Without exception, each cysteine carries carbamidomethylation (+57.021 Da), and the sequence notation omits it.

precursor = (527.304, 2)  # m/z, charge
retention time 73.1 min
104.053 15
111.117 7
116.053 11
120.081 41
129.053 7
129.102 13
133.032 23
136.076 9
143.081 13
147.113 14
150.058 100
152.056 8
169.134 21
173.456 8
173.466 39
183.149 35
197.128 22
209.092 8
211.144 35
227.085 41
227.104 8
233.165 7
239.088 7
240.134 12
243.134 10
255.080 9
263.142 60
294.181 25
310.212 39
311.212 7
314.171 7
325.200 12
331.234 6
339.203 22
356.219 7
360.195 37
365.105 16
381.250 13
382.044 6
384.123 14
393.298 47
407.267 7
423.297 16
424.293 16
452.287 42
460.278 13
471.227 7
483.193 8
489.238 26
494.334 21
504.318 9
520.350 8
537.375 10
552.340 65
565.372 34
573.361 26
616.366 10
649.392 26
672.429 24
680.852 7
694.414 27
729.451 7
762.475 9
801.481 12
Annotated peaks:
- imm. M, 104.053
- b2, 143.081
- y1, 150.058
- b3, 240.134
- y2, 263.142
- internal-PVL, 310.212
- b4, 339.203
- internal-LLE, 356.219
- y3, 360.195
- internal-APVL, 381.250
- internal-PVLL, 423.297
- a5, 424.293
- b5, 452.287
- y4-H2O, 471.227
- y4, 489.238
- a6, 537.375
- internal-PVLLE, 552.340
- b6, 565.372
- internal-PVLLEP, 649.392
- b7, 694.414
Call: AAPVLLEPIM
Confidence: 0.99
Modified residues: none
Molecular formula: C49H84N10O13S
Matched intensity: 46%
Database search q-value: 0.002
Observed mass: 1052.593 Da

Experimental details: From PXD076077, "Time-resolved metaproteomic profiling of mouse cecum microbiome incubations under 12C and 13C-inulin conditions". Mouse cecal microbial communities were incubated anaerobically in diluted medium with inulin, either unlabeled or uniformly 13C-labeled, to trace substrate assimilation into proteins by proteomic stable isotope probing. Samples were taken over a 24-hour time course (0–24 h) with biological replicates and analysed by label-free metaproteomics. Proteolysis: trypsin. Run on Orbitrap Fusion, fragmented with HCD.